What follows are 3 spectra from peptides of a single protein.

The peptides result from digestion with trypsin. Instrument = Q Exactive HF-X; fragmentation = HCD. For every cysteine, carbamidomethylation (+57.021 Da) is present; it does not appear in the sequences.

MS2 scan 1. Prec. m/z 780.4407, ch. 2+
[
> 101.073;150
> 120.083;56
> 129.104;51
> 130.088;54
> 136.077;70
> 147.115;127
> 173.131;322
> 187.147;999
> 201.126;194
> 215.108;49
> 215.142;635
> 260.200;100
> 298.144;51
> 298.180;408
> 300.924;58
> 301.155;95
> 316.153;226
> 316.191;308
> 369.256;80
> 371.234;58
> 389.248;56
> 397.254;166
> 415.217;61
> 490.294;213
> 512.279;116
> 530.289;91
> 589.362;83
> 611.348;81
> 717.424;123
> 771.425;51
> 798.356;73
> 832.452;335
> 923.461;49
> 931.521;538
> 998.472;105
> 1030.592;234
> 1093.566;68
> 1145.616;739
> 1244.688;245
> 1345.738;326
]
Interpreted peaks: Q immonium (101.073), y1-H2O (129.104), y1-NH3 (130.088), y1 (147.115), internal TV-CO (173.131), a2 (187.147), internal TV (201.126), b2 (215.142), y2 (260.200), internal TVD-H2O (298.144), b3-H2O (298.180), internal TVD (316.153), b3 (316.191), y3-H2O (371.234), y3 (389.248), b4-H2O (397.254), y4 (490.294), b5-H2O (512.279), b5 (530.289), y5 (589.362), b6-H2O (611.348), y6 (717.424), y7 (832.452), y8 (931.521), y9 (1030.592), y10 (1145.616), y11 (1244.688), y12 (1345.738)
Candidates, best first:
1. TLTVDVVDQVTELK (99%)

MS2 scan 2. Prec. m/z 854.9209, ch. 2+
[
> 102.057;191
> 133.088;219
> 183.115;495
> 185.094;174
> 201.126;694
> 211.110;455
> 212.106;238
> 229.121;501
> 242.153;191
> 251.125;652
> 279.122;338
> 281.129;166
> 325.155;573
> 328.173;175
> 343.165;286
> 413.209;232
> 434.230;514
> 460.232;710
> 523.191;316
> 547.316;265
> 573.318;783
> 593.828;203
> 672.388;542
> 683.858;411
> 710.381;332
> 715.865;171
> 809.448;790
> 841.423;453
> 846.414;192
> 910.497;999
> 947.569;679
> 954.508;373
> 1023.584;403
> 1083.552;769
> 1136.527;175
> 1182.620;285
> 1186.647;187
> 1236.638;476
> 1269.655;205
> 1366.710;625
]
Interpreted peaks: E immonium (102.057), a2 (251.125), b2 (279.122), y4 (460.232), b4 (523.191), y5 (573.318), y10^2+ (593.828), y6 (672.388), y12^2+ (715.865), y7 (809.448), precursor-NH3^2+ (846.414), y8 (910.497), y9 (1023.584), b9 (1136.527), y10 (1186.647)
Candidates, best first:
1. MFEDYLTHVIGNNR (99%)
Probably co-isolated: EVNPSVEIMYIGTEK (2+), giving b2 (229.121), b3 (343.165), y4 (434.230), y5 (547.316), y6 (710.381), y7 (841.423), y8 (954.508), y9 (1083.552), y10 (1182.620), y11 (1269.655), y12 (1366.710)

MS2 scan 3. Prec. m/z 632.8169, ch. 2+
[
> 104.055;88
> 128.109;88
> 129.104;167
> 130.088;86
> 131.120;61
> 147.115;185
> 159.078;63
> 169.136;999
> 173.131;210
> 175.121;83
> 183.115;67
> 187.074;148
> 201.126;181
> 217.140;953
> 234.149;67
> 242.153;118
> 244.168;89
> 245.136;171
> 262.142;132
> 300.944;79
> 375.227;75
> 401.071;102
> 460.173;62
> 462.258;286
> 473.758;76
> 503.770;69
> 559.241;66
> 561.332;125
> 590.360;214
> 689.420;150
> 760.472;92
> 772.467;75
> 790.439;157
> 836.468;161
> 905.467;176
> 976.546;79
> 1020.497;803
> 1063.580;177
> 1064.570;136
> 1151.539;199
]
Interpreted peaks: M immonium (104.055), y1-H2O (129.104), y1-NH3 (130.088), y1 (147.115), internal SI-CO (173.131), internal SI-H2O (183.115), internal SI (201.126), a2 (217.140), b2 (245.136), y2 (262.142), y3 (375.227), internal DDTQ (460.173), y4 (462.258), y5 (561.332), y7 (790.439), y8 (905.467), y9 (1020.497), y10 (1151.539)
Candidates, best first:
1. LMDDTQVSIDK (99%)

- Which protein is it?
  Septation ring formation regulator EzrA (ezrA, A0AAW9JUH8, Carnobacterium maltaromaticum).

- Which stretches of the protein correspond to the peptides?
  LMDDTQVSIDK (114-124), TLTVDVVDQVTELK (224-237), MFEDYLTHVIGNNR (315-328).

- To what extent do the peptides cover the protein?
  7% of the sequence (39 out of 571 residues).